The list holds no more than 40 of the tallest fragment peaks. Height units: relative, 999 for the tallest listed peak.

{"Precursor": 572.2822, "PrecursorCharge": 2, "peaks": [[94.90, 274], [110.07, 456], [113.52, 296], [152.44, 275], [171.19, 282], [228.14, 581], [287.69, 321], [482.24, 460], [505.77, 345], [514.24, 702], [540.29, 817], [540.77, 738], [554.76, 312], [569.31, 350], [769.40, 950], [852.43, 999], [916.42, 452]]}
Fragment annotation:
| m/z | ion |
|---|---|
| 569.31 | y5 |
| 769.40 | y7 +AE |
| 916.42 | y8 +M[Oxidation] |
| 228.14 | b2 +VQ |
| 852.43 | y8-CH4SO |
| 514.24 | y9-NH3^2 |
| 540.29 | precursor-CH4SO^2 |
| 110.07 | Imm-H |
Sequences that fit:
1) VQM[Oxidation]AEHSGLR - good
Modified residues: oxidation on M3
Elemental formula: C46H78N16O16S
Intensity explained: 62%
Bonds covered: 3 of 9
Observed mass: 1142.550 Da

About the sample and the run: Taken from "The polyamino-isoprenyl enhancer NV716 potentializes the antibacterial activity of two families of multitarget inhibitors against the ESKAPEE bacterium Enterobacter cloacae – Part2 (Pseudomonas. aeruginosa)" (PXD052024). Sampled organism(s): Pseudomonas aeruginosa BWHPSA046. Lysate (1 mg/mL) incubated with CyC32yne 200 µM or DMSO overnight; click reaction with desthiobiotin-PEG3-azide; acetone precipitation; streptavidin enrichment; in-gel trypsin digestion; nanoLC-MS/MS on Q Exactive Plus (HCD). The proteins had been digested by trypsin. Measured on Q Exactive Plus. Multiply charged fragments may be listed at their singly charged m/z, since the data were charge-deconvoluted.